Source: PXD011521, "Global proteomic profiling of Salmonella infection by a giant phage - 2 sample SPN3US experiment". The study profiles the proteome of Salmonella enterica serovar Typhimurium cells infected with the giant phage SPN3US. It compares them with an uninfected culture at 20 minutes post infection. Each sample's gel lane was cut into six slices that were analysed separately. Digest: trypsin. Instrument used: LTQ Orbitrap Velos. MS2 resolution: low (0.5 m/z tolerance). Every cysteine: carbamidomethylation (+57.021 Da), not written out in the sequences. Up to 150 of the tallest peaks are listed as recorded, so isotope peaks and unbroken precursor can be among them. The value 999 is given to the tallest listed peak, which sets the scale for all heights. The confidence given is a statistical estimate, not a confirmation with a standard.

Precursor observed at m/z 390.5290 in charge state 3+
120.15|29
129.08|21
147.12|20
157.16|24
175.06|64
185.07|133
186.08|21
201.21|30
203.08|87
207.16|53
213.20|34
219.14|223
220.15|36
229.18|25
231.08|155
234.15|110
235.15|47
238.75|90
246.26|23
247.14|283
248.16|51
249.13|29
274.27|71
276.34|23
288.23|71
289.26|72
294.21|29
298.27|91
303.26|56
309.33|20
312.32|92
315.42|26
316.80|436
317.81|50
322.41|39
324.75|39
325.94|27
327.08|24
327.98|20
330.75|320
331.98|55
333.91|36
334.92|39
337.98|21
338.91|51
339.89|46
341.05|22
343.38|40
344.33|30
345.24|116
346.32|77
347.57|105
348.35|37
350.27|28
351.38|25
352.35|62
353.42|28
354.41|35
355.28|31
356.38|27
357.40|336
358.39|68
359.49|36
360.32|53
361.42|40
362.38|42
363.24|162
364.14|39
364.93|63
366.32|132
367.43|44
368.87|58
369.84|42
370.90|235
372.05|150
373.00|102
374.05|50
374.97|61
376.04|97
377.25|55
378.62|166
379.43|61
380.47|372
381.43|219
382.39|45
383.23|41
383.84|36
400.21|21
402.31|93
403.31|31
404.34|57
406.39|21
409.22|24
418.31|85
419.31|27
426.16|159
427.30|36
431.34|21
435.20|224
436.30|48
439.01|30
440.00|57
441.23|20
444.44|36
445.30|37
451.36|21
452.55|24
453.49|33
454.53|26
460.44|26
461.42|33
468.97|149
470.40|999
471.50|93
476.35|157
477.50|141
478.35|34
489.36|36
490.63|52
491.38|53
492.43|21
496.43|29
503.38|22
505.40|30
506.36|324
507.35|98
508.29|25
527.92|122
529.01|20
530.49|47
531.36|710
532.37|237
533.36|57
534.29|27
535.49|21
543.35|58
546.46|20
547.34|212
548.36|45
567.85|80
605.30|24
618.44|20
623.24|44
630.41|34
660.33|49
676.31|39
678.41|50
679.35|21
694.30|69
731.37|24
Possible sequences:
1. DDAHLAALESK, 0.99
Modified residues: none; Molecular formula: C49H80N14O19; Monoisotopic mass: 1168.5724 Da; Share of listed intensity explained: 28%; Cleavages seen: 10 of 10; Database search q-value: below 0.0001; Observed mass: 1168.565 Da
Assignments:
mz,ion
147.12,y1
234.15,y2
363.24,y3
476.35,y4
238.75,y4^2
547.34,y5
618.44,y6
366.32,y7^2
435.20,y8^2
470.40,y9^2
527.92,y10^2
231.08,b2
312.32,b6^2
694.30,b7
347.57,b7^2
468.97,b9^2
345.24,y3-18
357.40,y7-18^2
203.08,a2
364.14,y3 M+1
548.36,y5 M+1